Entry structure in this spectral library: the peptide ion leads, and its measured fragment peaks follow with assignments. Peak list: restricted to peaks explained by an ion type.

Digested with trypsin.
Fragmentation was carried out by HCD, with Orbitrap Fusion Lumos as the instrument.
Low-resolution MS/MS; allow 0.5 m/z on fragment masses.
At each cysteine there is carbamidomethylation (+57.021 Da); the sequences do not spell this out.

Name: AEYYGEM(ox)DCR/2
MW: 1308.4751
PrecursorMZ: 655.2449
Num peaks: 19
173.1 27 a2
175.1 6 y1
201.1 48 b2
335.2 37 y2
346.2 6 b3-H2O
364.2 26 b3
365.1 6 b3 iso1
450.2 6 y3
473.8 15 y7++
509.3 9 b4-H2O
555.4 7 y8++
597.3 21 y4
726.3 10 y5
783.3 100 y6
784.4 33 y6 iso1
946.4 48 y7
947.4 21 y7 iso1
1109.4 22 y8
1110.5 10 y8 iso1
Match confidence: 99%

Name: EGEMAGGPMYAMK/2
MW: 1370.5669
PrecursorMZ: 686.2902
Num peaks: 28
169.0 12 b2-H2O
187.0 13 b2
278.2 9 y2
288.1 4 a3
298.1 34 b3-H2O
316.2 32 b3
349.2 16 y3
429.2 13 b4-H2O
430.3 3 b4-H2O iso1
463.2 6 y9++
500.3 5 b5-H2O
512.3 17 y4
513.2 4 y4 iso1
518.2 4 b5
614.2 4 b7-H2O
632.3 4 b7
643.2 3 y5
740.4 23 y6
741.4 7 y6 iso1
779.4 6 y7-H2O
797.4 23 y7
798.4 8 y7 iso1
854.4 100 y8
855.4 36 y8 iso1
925.5 67 y9
926.5 28 y9 iso1
1056.5 25 y10
1057.5 12 y10 iso1
Match confidence: 99%

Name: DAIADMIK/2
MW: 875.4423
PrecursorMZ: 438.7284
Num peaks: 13
159.1 53 a2
169.0 2 b2-H2O
187.1 24 b2
260.2 15 y2
300.2 20 b3
391.3 17 y3
392.3 5 y3 iso1
506.3 21 y4
507.3 6 y4 iso1
577.4 100 y5
578.3 34 y5 iso1
690.4 56 y6
691.4 23 y6 iso1
Match confidence: 99%

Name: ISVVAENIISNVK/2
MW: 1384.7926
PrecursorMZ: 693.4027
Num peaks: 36
173.1 8 a2
183.1 8 b2-H2O
201.1 17 b2
246.2 5 y2
282.2 52 b3-H2O
300.2 14 b3
360.2 9 y3
371.3 12 a4
399.3 8 b4
430.3 5 y4-NH3
447.3 35 y4
448.3 8 y4 iso1
452.3 6 b5-H2O
470.3 4 b5
560.4 31 y5
561.4 5 y5 iso1
673.5 11 y6
695.4 3 b7-H2O
713.4 4 b7
787.5 24 y7
788.5 11 y7 iso1
826.5 5 b8
898.5 3 y8-H2O
899.5 4 y8-NH3
916.6 40 y8
917.5 13 y8 iso1
970.6 7 y9-NH3
987.6 100 y9
988.6 49 y9 iso1
1069.6 4 y10-NH3
1086.7 58 y10
1087.7 31 y10 iso1
1185.7 16 y11
1186.8 6 y11 iso1
1272.8 15 y12
1273.7 9 y12 iso1
Match confidence: 99%

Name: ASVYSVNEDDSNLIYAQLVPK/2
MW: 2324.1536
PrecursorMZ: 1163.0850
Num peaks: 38
226.3 13 y2-H2O
240.2 50 b3-H2O
244.2 100 y2
258.2 19 b3
343.3 24 y3
393.3 13 a4
421.3 11 b4
456.4 13 y4
490.3 16 b5-H2O
584.5 19 y5
589.4 19 b6-H2O
655.5 31 y6
656.4 16 y6 iso1
818.6 57 y7
819.6 24 y7 iso1
931.7 25 y8
932.6 13 y8 iso1
1044.7 10 y9
1158.7 11 y10
1245.8 18 y11
1246.8 16 y11 iso1
1263.6 10 b12-H2O
1360.8 21 y12
1361.8 17 y12 iso1
1376.7 9 b13-H2O
1377.7 12 b13-NH3
1394.7 10 b13
1475.8 39 y13
1476.8 32 y13 iso1
1604.9 19 y14
1605.9 16 y14 iso1
1701.9 10 y15-NH3
1719.0 54 y15
1720.0 49 y15 iso1
1818.1 15 y16
1819.0 13 y16 iso1
1905.1 21 y17
1906.1 22 y17 iso1
Match confidence: 99%

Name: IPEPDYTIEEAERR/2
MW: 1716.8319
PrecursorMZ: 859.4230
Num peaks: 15
175.1 15 y1
211.1 9 b2
331.2 10 y2
502.3 10 y8++
552.2 10 b5
584.1 51 y9++
690.0 100 y11++
754.5 33 y12++
772.4 9 y6-NH3 or b13++
803.1 83 y13++
850.7 41 p-H2O++
884.7 7 y7-H2O
1166.7 9 y9
1378.8 11 y11
1379.6 8 y11 iso1
Match confidence: 98%